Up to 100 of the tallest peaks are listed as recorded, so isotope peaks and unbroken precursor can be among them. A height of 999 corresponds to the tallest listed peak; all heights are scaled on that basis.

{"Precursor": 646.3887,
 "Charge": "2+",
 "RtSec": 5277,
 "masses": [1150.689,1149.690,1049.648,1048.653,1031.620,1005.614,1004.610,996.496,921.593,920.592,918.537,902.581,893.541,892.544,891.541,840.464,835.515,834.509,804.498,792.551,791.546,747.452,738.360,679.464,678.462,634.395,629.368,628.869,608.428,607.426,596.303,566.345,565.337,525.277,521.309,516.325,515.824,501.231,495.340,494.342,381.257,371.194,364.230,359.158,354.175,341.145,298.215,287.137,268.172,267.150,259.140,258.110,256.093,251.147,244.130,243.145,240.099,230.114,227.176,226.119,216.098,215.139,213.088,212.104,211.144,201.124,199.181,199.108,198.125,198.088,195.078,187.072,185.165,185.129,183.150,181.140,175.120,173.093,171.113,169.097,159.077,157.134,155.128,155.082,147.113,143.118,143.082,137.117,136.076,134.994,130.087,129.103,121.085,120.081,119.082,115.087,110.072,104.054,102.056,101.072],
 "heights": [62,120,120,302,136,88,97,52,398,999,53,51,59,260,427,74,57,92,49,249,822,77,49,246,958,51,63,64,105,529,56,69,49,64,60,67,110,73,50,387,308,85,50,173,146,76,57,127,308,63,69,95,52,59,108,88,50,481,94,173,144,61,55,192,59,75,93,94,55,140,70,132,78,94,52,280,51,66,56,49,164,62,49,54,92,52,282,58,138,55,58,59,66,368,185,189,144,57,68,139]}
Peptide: AATQELALLISR(+6.02) (confidence 99%)
Mods: a heavy SILAC label on R12
Formula: C50[13C]6H100N16O18
Mass error: +2.0 ppm
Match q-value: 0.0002
Species: Homo sapiens
Precursor neutral mass: 1290.763 Da
Peak annotations: 181.140 = y1 | 268.172 = y2 | 381.257 = y3 | 494.342 = y4 | 607.426 = y5 | 678.462 = y6 | 791.546 = y7 | 920.592 = y8 | 1048.653 = y9 | 1149.690 = y10 | 143.082 = b2 | 244.130 = b3 | 501.231 = b5 | 251.147 = y2-NH3 | 364.230 = y3-NH3 | 902.581 = y8-H2O | 1031.620 = y9-NH3 | 515.824 = y9-H2O^2 | 566.345 = y10-H2O^2 | 226.119 = b3-H2O | 354.175 = b4-H2O | 596.303 = b6-H2O | 115.087 = a2 | 155.082 = int. AT-H2O | 157.134 = int. LA-CO | 173.093 = int. AT | 185.129 = int. LA | 199.181 = int. LL-CO | 201.124 = int. IS | 212.104 = int. TQ-H2O | 227.176 = int. LL | 230.114 = int. TQ | 240.099 = int. QE-H2O | 258.110 = int. QE | 298.215 = int. LAL | 341.145 = int. TQE-H2O | 359.158 = int. TQE | 371.194 = int. QEL | 101.072 = Q immonium | 102.056 = E immonium | 495.340 = y4 isotope | 516.325 = y9-H2O^2 isotope | 608.428 = y5 isotope | 679.464 = y6 isotope | 792.551 = y7 isotope | 921.593 = y8 isotope | 1049.648 = y9 isotope | 1150.689 = y10 isotope

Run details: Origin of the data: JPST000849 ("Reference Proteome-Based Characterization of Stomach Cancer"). Sample: Homo sapiens. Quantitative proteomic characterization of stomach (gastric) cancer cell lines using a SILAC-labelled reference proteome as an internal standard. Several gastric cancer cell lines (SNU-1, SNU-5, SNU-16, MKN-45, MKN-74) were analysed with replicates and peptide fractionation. Conditions of this sample: strain: SNU-16; material: cells; health: stomach cancer; fraction: fraction 6. Enzyme: trypsin. Instrument = Q Exactive; fragmentation = HCD.